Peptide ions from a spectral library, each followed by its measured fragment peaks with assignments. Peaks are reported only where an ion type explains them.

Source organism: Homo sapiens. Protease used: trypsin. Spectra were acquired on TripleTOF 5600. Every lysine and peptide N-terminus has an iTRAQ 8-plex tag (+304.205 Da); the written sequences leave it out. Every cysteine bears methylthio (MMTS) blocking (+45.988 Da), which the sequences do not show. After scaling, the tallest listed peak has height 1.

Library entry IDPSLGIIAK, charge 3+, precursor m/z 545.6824
    305.21 → 0.31 (tag ion)
    390.30 → 0.10 (a1)
    418.30 → 0.50 (b1)
    451.32 → 1.00 (y1)
    522.35 → 0.72 (y2)
    533.32 → 0.64 (b2)
    635.44 → 0.23 (y3)
    717.41 → 0.10 (b4)
    830.50 → 0.12 (b5)
    887.51 → 0.59 (b6)
    1000.58 → 0.26 (b7)
Conf.: 99%

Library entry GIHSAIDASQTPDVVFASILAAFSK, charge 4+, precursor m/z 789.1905
    213.09 → 0.83 (internal PD)
    219.11 → 0.12 (internal FA)
    341.20 → 0.14 (b4-H2O 2+)
    350.21 → 0.18 (b4 2+)
    362.23 → 0.14 (b1)
    376.72 → 0.19 (b5-H2O 2+)
    385.73 → 0.26 (b5 2+)
    442.28 → 0.14 (b6 2+)
    447.32 → 0.14 (a2)
    451.32 → 1.00 (y1)
    475.32 → 0.30 (b2)
    538.35 → 0.88 (y2)
    569.82 → 0.14 (b9-H2O 2+)
    578.82 → 0.14 (b9 2+)
    685.42 → 0.83 (y3)
    756.45 → 0.75 (y4)
    799.40 → 0.50 (b13 2+)
    827.49 → 0.67 (y5)
    883.53 → 0.12 (b6)
    940.58 → 0.44 (y6)
    1069.60 → 0.23 (b8)
    1140.67 → 0.12 (y8)
    1284.71 → 0.20 (b10)
    1367.72 → 0.23 (b11-H2O)
    1385.72 → 0.65 (b11)
    1696.89 → 0.40 (b14)
    1795.96 → 0.32 (b15)
    2083.07 → 0.20 (b18-H2O)
Conf.: 99%

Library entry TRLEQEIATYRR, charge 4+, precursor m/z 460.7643
    102.06 → 0.20 (imm. E)
    112.09 → 0.17 (imm. R-NH3)
    136.08 → 0.18 (imm. Y)
    158.09 → 0.16 (y1-NH3)
    175.12 → 0.56 (y1)
    281.68 → 0.06 (b2 2+)
    305.21 → 0.09 (tag ion)
    390.23 → 0.15 (y6 2+)
    466.78 → 0.15 (b5 2+)
    477.26 → 0.08 (y3-NH3)
    509.78 → 0.06 (y8-H2O 2+)
    531.30 → 0.33 (b6 2+)
    545.34 → 0.16 (b2-NH3)
    578.30 → 0.18 (y4-NH3)
    587.83 → 0.07 (b7 2+)
    649.35 → 0.16 (y5-NH3)
    666.36 → 0.06 (y5)
    762.42 → 0.05 (y6-NH3)
    804.49 → 0.07 (b4)
    1019.53 → 0.08 (y8-NH3)
    1840.04 → 1.00 (precursor)
Conf.: 99%